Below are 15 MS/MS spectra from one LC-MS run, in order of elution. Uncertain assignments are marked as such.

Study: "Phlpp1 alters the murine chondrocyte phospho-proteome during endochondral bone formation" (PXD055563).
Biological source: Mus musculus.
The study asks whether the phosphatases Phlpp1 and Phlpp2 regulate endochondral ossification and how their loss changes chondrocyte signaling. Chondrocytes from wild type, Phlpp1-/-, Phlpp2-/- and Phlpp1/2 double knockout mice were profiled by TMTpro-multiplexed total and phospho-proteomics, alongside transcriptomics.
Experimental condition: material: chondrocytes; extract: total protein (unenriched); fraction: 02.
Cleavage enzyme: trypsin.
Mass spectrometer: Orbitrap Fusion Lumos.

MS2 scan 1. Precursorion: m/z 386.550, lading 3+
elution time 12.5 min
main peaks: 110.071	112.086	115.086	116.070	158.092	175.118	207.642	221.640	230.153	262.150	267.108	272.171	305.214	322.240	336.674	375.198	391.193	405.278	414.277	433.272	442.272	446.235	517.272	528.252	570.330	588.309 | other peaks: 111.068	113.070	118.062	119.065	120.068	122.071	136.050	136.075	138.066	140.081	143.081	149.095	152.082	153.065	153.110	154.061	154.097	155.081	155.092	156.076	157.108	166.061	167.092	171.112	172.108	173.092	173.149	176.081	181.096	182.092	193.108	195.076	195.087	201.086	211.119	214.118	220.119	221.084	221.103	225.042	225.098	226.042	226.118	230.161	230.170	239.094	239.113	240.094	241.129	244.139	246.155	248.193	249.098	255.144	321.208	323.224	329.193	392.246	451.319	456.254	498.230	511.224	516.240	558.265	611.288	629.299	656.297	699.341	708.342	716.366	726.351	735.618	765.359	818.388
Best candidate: (tmtpro)-HQAAAAER
Assignment confidence: good, 85%
Ion assignments:
  110.07 Imm-H
  112.09 Imm-R-NH3
  157.11 y1-H2O
  158.09 y1-NH3
  175.12 y1
  214.12 int(AAA)
  221.64 b1^2
  305.21 tag ion
  375.20 y3
  414.28 a1
  442.27 b1
  446.24 y4
  517.27 y5
  570.33 b2
  588.31 y6
  699.34 y7-NH3
  716.37 y7

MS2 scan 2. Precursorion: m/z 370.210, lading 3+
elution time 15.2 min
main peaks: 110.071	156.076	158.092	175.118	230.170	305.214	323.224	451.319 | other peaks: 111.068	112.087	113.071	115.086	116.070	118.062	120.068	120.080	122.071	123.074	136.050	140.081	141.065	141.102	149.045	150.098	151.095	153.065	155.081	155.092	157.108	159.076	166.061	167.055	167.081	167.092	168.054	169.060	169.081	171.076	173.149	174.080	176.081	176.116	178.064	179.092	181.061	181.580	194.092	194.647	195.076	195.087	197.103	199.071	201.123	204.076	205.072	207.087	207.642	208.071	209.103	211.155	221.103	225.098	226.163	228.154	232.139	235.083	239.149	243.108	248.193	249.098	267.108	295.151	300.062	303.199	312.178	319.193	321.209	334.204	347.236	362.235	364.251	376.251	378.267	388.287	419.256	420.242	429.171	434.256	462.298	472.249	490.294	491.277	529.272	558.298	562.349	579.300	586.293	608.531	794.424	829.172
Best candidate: no reliable match

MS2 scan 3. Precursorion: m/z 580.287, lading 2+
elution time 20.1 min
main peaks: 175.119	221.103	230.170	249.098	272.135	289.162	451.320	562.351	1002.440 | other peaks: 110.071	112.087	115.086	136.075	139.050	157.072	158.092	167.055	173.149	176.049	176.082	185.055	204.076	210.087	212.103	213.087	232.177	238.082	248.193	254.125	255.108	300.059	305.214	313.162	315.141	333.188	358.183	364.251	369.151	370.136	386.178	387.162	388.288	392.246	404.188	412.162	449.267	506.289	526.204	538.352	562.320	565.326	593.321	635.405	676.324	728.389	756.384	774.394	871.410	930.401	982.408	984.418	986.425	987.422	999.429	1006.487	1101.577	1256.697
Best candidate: not identified

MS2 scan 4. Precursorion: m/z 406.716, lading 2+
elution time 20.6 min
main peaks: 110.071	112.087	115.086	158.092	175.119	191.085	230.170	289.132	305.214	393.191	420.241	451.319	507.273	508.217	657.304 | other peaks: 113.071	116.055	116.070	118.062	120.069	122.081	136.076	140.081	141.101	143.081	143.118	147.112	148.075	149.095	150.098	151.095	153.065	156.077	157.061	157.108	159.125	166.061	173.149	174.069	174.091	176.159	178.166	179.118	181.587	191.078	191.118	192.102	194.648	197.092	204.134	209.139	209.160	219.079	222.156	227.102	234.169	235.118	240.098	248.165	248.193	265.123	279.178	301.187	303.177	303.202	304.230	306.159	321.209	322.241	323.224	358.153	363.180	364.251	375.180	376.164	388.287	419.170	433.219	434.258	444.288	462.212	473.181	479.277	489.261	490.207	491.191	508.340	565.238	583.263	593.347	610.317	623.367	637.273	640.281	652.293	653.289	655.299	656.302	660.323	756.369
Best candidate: no reliable match

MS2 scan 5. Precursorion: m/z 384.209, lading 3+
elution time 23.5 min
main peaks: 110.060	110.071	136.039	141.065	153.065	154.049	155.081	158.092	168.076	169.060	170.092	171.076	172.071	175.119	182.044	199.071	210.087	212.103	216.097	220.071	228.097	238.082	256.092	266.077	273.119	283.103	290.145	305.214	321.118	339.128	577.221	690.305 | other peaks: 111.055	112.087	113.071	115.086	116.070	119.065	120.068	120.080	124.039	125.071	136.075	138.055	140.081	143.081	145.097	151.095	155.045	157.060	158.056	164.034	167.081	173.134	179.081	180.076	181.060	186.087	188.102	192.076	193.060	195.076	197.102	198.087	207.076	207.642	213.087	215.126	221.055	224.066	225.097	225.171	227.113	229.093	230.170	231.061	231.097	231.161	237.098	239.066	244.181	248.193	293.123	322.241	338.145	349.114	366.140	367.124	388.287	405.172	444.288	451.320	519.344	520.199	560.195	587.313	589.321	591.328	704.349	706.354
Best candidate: (tmtpro)-RIGDDDR
Assignment confidence: good, 90%
Ion assignments:
  112.09 Imm-R-NH3
  158.09 y1-NH3
  175.12 y1
  231.16 b1^2
  273.12 y2-NH3
  290.15 y2
  305.21 tag ion
  405.17 y3
  520.20 y4
  560.20 y5-NH3
  577.22 y5
  690.31 y6

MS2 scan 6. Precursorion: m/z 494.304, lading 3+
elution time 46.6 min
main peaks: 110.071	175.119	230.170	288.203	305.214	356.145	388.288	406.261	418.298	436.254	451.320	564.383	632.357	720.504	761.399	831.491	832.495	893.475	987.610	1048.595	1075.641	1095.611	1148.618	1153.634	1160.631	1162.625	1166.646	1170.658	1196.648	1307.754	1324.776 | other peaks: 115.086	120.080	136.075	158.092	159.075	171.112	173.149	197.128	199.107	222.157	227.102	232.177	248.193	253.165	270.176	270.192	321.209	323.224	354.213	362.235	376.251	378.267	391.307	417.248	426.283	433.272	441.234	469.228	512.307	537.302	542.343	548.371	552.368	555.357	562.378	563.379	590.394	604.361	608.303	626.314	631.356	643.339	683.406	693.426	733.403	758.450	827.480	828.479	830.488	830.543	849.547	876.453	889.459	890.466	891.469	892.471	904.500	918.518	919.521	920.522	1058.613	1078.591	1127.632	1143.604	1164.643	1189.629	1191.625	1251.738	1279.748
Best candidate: none found

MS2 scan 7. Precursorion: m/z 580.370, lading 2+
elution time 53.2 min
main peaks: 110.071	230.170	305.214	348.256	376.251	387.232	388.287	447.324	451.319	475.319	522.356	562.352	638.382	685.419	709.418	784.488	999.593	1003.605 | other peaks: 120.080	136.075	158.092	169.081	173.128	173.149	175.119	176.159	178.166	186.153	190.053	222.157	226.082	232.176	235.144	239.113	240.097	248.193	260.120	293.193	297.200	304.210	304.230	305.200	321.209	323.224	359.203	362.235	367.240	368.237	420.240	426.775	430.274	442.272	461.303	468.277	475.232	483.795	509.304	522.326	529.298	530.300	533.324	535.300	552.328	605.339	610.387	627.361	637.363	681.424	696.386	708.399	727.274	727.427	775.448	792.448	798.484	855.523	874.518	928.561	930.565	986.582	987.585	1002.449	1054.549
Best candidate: unknown

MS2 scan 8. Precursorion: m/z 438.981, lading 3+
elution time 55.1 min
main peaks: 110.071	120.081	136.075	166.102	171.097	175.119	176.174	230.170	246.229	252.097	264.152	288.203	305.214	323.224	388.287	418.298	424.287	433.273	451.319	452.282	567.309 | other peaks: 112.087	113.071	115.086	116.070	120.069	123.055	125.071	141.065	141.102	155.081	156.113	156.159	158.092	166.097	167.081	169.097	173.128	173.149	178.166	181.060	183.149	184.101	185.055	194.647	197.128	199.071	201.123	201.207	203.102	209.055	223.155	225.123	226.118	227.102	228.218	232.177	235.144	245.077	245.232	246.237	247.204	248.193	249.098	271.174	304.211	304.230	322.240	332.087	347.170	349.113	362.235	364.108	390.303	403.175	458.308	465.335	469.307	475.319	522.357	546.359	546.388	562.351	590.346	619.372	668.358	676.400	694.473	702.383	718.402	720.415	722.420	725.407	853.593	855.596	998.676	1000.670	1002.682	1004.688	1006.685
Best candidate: no confident match

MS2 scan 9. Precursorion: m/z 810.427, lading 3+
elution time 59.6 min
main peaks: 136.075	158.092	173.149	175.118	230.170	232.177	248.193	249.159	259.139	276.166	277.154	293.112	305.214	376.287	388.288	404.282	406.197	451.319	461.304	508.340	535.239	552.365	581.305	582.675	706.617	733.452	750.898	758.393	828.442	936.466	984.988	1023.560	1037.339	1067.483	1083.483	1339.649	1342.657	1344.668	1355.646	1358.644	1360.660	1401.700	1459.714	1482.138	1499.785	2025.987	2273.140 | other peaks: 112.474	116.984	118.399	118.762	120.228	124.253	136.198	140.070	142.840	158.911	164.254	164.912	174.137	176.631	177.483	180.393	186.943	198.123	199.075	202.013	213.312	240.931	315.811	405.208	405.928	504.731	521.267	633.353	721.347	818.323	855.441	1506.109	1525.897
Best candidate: no peptide assigned

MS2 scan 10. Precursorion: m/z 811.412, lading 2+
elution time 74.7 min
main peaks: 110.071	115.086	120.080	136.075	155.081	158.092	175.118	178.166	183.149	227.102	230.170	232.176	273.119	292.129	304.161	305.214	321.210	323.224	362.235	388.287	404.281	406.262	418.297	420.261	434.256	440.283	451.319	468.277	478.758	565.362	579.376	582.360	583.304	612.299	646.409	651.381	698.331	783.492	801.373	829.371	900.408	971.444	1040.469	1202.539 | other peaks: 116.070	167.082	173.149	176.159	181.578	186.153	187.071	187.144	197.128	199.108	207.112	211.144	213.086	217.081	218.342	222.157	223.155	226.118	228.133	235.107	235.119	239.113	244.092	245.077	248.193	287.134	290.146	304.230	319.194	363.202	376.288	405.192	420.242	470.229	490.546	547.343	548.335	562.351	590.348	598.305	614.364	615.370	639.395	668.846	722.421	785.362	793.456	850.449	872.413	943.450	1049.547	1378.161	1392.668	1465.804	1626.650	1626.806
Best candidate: none found

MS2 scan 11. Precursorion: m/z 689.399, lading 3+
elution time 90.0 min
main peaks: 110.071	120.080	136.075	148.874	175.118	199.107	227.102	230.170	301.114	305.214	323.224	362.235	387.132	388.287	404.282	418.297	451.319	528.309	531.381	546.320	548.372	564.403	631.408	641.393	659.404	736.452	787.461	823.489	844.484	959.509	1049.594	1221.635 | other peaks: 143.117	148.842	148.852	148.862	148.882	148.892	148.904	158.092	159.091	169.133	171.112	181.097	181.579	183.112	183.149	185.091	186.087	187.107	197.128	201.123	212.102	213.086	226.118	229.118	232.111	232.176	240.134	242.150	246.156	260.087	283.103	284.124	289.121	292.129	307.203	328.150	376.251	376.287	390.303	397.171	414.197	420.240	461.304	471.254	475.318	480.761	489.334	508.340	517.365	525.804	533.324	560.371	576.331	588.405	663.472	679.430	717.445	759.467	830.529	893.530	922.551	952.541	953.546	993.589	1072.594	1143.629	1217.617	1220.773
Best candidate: no reliable match
Several fragments fit a peptide of similar m/z: (tmtpro)-GPSLQGDLAVSGDIK(tmtpro)/3 at m/z 689.06, with y1 451.32, b3 546.32, y2 564.40, b4 659.40, y3 679.43, y4 736.45, b5 787.46, y5 823.49, b6 844.48, y6 922.55, b7 959.51, y7 993.59, b8 1072.59, b9 1143.63

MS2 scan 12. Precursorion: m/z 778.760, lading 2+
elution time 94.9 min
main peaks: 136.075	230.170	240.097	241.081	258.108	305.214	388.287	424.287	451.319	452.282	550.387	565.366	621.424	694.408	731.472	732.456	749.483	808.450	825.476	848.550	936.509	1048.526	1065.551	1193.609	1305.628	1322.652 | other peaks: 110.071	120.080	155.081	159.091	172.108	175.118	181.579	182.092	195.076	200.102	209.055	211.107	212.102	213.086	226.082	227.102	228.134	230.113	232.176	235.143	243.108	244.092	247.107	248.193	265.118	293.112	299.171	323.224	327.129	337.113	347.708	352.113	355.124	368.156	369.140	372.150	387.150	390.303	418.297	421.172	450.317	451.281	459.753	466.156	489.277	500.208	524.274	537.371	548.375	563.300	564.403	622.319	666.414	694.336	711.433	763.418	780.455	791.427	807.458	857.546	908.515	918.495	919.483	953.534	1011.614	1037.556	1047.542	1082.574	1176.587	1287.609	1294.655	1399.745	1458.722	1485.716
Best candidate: not identified
Several fragments fit a peptide of similar m/z: (tmtpro)-FLENQEQEYVQAVK(tmtpro)/3 at m/z 778.43, with y1 451.32, y2 550.39, b2 565.37, y3 621.42, b3 694.41, y4 749.48, b4 808.45, y5 848.55, b5 936.51, y6 1011.61, b6 1065.55, b7 1193.61, b8 1322.65, b9 1485.72

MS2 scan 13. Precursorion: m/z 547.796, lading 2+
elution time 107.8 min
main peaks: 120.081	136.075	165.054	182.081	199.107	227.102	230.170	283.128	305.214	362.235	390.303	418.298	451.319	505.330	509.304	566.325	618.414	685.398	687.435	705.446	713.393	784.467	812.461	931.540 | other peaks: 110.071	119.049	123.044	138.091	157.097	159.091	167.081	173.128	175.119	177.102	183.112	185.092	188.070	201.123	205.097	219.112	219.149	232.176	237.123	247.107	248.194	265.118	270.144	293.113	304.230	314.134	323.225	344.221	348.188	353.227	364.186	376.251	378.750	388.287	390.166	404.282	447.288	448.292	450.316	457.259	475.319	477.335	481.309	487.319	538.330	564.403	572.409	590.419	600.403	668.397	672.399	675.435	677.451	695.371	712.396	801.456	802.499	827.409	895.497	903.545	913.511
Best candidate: unidentified

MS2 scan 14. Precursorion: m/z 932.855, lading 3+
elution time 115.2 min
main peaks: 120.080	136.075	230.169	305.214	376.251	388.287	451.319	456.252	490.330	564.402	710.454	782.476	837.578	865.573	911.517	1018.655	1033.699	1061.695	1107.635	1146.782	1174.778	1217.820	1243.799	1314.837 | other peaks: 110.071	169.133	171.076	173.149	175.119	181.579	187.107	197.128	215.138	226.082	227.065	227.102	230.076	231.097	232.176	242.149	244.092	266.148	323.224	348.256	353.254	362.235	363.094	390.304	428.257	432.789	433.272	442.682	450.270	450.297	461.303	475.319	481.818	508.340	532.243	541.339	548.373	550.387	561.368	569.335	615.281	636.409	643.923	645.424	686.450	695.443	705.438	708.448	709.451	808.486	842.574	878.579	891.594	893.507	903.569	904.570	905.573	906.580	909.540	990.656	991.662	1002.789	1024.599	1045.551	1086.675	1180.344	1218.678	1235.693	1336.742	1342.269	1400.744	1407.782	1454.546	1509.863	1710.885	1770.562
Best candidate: none found

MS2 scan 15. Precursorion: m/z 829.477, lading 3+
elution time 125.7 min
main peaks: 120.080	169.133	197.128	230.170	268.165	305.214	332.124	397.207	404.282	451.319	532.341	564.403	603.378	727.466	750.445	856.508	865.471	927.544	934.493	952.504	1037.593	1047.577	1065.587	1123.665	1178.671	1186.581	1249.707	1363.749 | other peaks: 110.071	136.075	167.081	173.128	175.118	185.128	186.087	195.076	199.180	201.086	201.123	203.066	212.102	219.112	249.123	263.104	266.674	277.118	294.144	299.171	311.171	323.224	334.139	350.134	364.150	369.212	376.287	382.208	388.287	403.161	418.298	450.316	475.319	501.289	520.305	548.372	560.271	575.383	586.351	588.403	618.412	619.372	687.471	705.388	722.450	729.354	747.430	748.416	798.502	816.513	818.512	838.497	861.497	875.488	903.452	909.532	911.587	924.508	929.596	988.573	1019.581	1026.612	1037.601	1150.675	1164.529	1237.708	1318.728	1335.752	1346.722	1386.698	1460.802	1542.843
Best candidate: unidentified